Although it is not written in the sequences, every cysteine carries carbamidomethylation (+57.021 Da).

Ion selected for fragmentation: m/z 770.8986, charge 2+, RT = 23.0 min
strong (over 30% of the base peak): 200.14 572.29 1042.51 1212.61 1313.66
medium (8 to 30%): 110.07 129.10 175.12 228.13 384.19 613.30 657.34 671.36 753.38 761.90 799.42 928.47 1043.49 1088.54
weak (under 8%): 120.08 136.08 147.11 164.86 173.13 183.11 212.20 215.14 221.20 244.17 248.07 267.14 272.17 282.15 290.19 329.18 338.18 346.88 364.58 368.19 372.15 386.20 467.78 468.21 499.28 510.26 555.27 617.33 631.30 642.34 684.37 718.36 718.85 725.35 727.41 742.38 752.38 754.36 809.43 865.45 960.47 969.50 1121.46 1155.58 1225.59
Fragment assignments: 175.12 = y1 +R, 338.18 = y2 +Y, 572.29 = y4 +PH, 671.36 = y5 +V, 799.42 = y6 +Q, 928.47 = y7 +E, 1042.51 = y8 +N, 1155.58 = y9 +L, 1212.61 = y10 +G, 1313.66 = y11 +T, 657.34 = y11++, 228.13 = b2 +NL, 329.18 = b3 +T, 386.20 = b4 +G, 499.28 = b5 +L, 742.38 = b7 +NE, 969.50 = b9 +QV, 555.27 = y4-NH3, 368.19 = b4-H2O, 725.35 = b7-NH3, 200.14 = a2, 761.90 = precursor-H2O++, 215.14 = LT internal, 372.15 = NEQ internal, 110.07 = imm H, 136.08 = imm Y
Interpretation: NLTGLNEQVPHYR, 99%
Modified residues: none
Elemental formula: C67H105N21O21
Calculated monoisotopic mass: 1539.7794 Da
Precursor error: +2.1 ppm
Share of listed intensity explained: 71%
Bonds covered: 10 of 12
Source protein: Casein kinase II subunit beta (CSNK2B, P67870)
Taxon: Homo sapiens

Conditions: In terms of species, the sample is from Homo sapiens. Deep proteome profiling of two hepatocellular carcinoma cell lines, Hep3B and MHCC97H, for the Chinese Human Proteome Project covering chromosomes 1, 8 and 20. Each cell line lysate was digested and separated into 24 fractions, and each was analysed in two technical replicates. Fragmentation was done with HCD.